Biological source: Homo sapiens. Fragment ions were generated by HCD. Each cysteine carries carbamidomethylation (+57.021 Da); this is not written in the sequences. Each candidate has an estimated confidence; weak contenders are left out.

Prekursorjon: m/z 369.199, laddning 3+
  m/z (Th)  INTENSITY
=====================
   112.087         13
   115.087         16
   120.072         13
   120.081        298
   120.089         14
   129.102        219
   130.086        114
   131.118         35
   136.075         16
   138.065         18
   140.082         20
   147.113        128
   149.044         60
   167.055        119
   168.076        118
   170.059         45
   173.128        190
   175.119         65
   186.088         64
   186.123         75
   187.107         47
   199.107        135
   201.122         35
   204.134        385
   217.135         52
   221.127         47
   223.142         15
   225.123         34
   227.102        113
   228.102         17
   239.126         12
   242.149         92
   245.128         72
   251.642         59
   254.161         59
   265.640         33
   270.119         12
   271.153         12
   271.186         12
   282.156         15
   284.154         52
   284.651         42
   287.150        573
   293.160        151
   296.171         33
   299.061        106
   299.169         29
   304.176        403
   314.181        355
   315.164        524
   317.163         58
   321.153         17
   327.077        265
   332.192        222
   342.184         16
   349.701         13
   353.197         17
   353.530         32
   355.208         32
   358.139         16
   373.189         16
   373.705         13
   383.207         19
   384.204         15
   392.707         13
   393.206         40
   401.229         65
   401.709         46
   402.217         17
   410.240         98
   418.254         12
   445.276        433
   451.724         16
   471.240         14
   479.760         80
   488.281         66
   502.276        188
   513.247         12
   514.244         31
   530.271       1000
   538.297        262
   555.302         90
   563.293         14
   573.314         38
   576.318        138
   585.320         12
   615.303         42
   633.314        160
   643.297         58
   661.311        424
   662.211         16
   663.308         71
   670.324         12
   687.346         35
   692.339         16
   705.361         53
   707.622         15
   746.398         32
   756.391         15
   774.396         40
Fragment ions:
- y(1)+, 147.113
- y(2)+, 204.134
- y(3)+, 332.192
- y(4)+, 445.276
- y(4)++, 223.142
- y(5)+, 576.318
- y(6)+, 705.361
- y(7)++, 401.709
- y(8)++, 479.760
- b(2)+, 304.176
- b(3)+, 401.229
- b(4)+, 530.271
- b(4)++, 265.640
- b(5)+, 661.311
- b(6)+, 774.396
- y(1)-H2O+, 129.102
- y(1)-NH3+, 130.086
- y(2)-H2O+, 186.123
- y(2)-NH3+, 187.107
- y(3)-H2O+, 314.181
- y(3)-NH3+, 315.164
- y(6)-H2O+, 687.346
- y(7)-H2O++, 392.707
- b(2)-NH3+, 287.150
- b(3)-NH3+, 384.204
- b(4)-NH3+, 513.247
- b(5)-H2O+, 643.297
- b(6)-H2O+, 756.391
- b(8)-H2O++, 471.240
- a(4)+, 502.276
- a(5)+, 633.314
- a(6)+, 746.398
- internal QG, 186.088
- internal PE-CO, 199.107
- internal PE, 227.102
- internal LQ, 242.149
- internal RP, 254.161
- internal LQG, 299.169
- internal MLQ, 373.189
- internal RPEM, 514.244
- R-NH3 immonium, 112.087
- F immonium, 120.081
- internal PE isotope, 228.102
Best hit: FRPEMLQGK - 99%
PTMs: none | Intensity explained: 71% | Bond coverage: 8 of 8 | Protein match: 11-beta-hydroxysteroid dehydrogenase 1 (HSD11B1, P28845) | Protein positions: 27-35 | Protein's organism: Homo sapiens | Observed mass: 1104.575 Da